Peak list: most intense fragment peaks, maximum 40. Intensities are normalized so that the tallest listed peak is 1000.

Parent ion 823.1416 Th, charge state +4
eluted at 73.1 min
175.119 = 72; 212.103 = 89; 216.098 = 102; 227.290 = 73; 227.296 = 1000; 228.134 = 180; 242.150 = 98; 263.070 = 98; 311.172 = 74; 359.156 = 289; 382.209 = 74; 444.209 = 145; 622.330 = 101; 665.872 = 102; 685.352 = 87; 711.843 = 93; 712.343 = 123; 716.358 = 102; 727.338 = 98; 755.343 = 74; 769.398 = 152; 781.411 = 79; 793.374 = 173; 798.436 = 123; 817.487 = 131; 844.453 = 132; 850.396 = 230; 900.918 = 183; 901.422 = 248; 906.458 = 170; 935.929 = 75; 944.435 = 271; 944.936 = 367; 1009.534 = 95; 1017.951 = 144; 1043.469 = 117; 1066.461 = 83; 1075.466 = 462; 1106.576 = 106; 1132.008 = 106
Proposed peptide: LNTDIAGLASAIDM(ox)STNYNSDSLHFSNVFR
Est. probability: 99%
Mods: oxidation on M14 | Chemical formula: C141H217N39O50S | Monoisotopic mass: 3288.5357 Da | Error: +0.5 ppm | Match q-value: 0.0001 | From protein: Apolipoprotein B-100 (APOB, P04114) | Location: 1868-1897 | Protein's organism: Homo sapiens
Interpreted peaks:
| m/z | ion |
|---|---|
| 175.119 | y1 |
| 216.098 | int(NT) |
| 228.134 | b2 |
| 242.150 | int(IAG) |
| 263.070 | int(DM(ox)) |
| 311.172 | b3-H2O |
| 444.209 | b4 |
| 622.330 | y5 |
| 685.352 | b7 |
| 711.843 | y12²⁺ |
| 712.343 | y12²⁺+i |
| 769.398 | y6 |
| 781.411 | b8-NH3 |
| 793.374 | y13²⁺ |
| 798.436 | b8 |
| 850.396 | y14²⁺ |
| 900.918 | y15²⁺ |
| 901.422 | y15²⁺+i |
| 906.458 | y7 |
| 935.929 | y16-NH3²⁺ |
| 944.435 | y16²⁺ |
| 944.936 | y16²⁺+i |
| 1009.534 | b11-H2O |
| 1017.951 | y17²⁺ |
| 1043.469 | y18-CH4SO²⁺ |
| 1066.461 | y18-H2O²⁺ |
| 1075.466 | y18²⁺ |
| 1106.576 | y9 |
| 1132.008 | y19²⁺ |

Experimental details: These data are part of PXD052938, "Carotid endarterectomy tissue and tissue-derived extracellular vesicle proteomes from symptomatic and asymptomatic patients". The sample was obtained from Homo sapiens. Protein digestion was performed with trypsin. Mass spectrometer: Orbitrap Exploris 480. Fragmentation method: HCD.